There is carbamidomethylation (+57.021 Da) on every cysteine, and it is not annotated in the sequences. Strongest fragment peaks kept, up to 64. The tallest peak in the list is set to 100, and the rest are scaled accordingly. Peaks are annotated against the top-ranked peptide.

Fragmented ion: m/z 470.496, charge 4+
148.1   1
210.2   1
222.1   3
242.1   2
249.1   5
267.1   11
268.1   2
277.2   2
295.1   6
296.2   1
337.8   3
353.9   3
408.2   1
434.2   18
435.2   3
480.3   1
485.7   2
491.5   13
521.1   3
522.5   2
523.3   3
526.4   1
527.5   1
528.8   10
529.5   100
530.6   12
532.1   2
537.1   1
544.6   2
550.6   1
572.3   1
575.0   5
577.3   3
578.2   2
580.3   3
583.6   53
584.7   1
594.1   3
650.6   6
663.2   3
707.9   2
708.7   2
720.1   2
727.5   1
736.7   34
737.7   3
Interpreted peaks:
* 337.8 = y5(2+)
* 650.6 = y11(2+)
* 434.2 = y11(3+)
* 707.9 = y12(2+)
* 736.7 = y13(2+)
* 491.5 = y13(3+)
* 583.6 = y15(3+)
* 295.1 = b2
* 580.3 = b5
* 267.1 = a2
Potential peptides: {"MYIGDLKPGTEERLKE": 0.99}
Calculated mass: 1877.9557 Da
Intensity explained: 44%
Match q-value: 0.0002
Protein: Probable cytochrome b5 1 (SPBC29A10.16c, O94391)
Location: 73-88
Observed mass: 1877.955 Da

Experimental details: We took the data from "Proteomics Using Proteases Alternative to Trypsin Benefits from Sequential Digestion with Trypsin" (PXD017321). The biological material was derived from Schizosaccharomyces pombe OY26. Recorded for this sample: strain: oy26; material: whole cell lysate; extract: in-gel digest with GluC. Peptides were generated by digestion with Glu-C. Mass spectrometer LTQ Orbitrap Elite, fragmentation CID. Expect fragment mass errors of up to 0.5 m/z.